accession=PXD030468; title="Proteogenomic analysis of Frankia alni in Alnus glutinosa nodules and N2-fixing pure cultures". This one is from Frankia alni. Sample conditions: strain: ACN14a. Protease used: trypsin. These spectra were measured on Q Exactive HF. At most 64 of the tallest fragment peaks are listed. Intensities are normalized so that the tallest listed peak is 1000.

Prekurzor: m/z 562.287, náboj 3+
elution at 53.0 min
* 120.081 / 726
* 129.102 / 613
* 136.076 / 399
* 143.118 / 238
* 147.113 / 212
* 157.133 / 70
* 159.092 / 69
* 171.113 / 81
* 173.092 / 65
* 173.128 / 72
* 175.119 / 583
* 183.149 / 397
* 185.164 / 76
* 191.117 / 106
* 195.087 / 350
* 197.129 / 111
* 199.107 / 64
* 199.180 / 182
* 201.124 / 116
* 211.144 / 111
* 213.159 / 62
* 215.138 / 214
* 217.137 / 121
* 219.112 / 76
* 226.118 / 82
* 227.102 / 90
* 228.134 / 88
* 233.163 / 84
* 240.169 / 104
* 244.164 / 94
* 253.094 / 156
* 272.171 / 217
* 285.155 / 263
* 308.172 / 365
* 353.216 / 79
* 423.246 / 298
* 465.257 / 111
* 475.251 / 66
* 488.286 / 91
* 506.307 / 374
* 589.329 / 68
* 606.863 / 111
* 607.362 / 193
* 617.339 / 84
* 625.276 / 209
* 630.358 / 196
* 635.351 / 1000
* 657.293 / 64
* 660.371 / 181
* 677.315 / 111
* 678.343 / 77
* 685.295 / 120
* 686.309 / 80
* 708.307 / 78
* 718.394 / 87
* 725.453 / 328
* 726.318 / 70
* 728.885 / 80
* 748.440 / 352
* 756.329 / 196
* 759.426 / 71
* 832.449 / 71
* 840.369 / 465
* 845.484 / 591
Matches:
1) GHLMADTNPLEFAIR [almost certain]
Molecular formula: C74H117N21O22S | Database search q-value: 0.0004 | From protein: 2-oxoglutarate dehydrogenase, E1 component (SucA) (sucA, Q0RD67)
Fragment matches: 175.12 y1 | 506.31 y4 | 635.35 y5 | 748.44 y6 | 845.48 y7 | 423.25 y7++ | 195.09 b2 | 308.17 b3 | 625.28 b6 | 726.32 b7 | 840.37 b8 | 617.34 y5-H2O | 708.31 b7-H2O | 183.15 internal PL-CO | 191.12 internal FA-CO | 211.14 internal PL | 219.11 internal FA | 120.08 imm(F)